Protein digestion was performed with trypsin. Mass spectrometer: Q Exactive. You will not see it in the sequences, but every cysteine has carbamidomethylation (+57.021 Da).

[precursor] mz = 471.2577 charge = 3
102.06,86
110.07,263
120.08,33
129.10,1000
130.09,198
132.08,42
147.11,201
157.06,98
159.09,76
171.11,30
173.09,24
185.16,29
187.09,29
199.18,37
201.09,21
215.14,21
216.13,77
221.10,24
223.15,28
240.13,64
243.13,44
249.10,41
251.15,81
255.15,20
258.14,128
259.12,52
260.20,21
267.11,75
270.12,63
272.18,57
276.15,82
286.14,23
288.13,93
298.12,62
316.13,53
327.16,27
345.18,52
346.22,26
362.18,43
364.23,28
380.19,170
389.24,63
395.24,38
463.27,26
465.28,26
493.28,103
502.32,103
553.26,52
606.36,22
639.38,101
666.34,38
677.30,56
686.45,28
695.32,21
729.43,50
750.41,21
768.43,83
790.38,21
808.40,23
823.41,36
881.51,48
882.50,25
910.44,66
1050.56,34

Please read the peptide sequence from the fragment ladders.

A neutral mass of 1410.751 Da follows from the precursor at m/z 471.2577 with charge 3+.

y series, read from the C-terminus, beginning at water plus a proton (19.018):
y1 147.11: +128.09 = K
y2 276.15: +129.04 = E
y3 389.24: +113.09 = L/I
y4 502.32: +113.08 = L/I
y5 639.38: +137.06 = H
y6 768.43: +129.05 = E
y7 881.51: +113.08 = L/I
From the end of the y ladder to the whole peptide (MH+): 530.25 = an open gap

In the b series, reading runs from the N-terminus and begins at a proton (1.007):
b2 216.13: +215.12 = possibly K + S
b3 345.18: +129.05 = E
b? 910.44: +565.26 = an open gap

Given the precursor mass, the b ion at 345.18 and the y ion at 881.51 break bonds that are 186.08 apart: W

The steps fix <gap 215.12>EWLEHLLEK, where a mass stands for residues that they leave open. Mass does not tell L from I, so L stands for either.

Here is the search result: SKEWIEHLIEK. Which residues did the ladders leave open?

Gap 215.12 -> SK (215.127)
The whole peptide comes to 1410.751 Da, against 1410.751 measured.

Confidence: 99%
Peaks accounted for:
* 129.10 = y1-H2O
* 110.07 = immonium H
* 147.11 = y1
* 130.09 = y1-NH3
* 380.19 = internal-IEH
* 258.14 = y2-H2O
* 493.28 = internal-IEHL
* 502.32 = y4
* 639.38 = y5
* 102.06 = immonium E
* 768.43 = y6
* 276.15 = y2
* 216.13 = b2
* 159.09 = immonium W
* 910.44 = b7
* 389.24 = y3
* 345.18 = b3
* 881.51 = y7
* 362.18 = internal-IEH-H2O
* 1050.56 = y8-NH3
* 364.23 = internal-HLI
* 327.16 = b3-H2O
* 173.09 = b3++
* 750.41 = y6-H2O